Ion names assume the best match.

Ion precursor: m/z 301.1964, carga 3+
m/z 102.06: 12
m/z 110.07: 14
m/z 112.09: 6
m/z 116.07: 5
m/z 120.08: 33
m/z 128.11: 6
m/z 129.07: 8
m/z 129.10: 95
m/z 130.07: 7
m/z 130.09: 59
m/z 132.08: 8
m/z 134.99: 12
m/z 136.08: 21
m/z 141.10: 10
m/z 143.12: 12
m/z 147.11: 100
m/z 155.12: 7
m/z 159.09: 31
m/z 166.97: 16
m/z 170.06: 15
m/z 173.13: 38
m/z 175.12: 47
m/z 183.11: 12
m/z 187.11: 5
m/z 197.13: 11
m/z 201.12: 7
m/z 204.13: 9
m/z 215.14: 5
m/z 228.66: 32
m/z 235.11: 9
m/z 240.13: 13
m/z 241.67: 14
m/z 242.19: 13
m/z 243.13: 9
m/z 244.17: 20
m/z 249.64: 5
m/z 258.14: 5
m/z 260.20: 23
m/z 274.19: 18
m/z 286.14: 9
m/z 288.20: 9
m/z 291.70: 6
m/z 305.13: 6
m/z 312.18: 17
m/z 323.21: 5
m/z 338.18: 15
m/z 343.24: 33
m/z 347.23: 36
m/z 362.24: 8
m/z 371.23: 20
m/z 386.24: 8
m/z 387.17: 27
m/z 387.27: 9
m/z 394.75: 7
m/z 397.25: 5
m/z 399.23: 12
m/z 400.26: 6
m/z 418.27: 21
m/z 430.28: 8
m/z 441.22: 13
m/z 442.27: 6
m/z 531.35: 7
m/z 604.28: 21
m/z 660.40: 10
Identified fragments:
102.06	imm(E)
129.10	y1-H2O+
130.09	y1-NH3+
147.11	y1+
201.12	y4-NH3++
242.19	b2+
260.20	y2+
343.24	a3+
347.23	y3+
371.23	b3+
386.24	y7-NH3++
394.75	y7++
418.27	y4+
442.27	internal-KEIA
531.35	y5+
660.40	y6+
Leading candidate: IKEIASIK (prob. 98%)
Elemental formula: C41H76N10O12
Calculated mass: 900.5644 Da
Precursor error: +3.3 ppm
Backbone bonds with an ion: 7 of 7
Observed mass: 900.567 Da

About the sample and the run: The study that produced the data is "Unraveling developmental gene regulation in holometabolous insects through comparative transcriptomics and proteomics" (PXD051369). Organism(s): Bombyx mori. The sample: material: whole animal; time: pupa, day 3 post-pupation; stage: pupa. Enzymatic digestion was performed using trypsin. Run on Orbitrap Exploris 480, fragmented with HCD.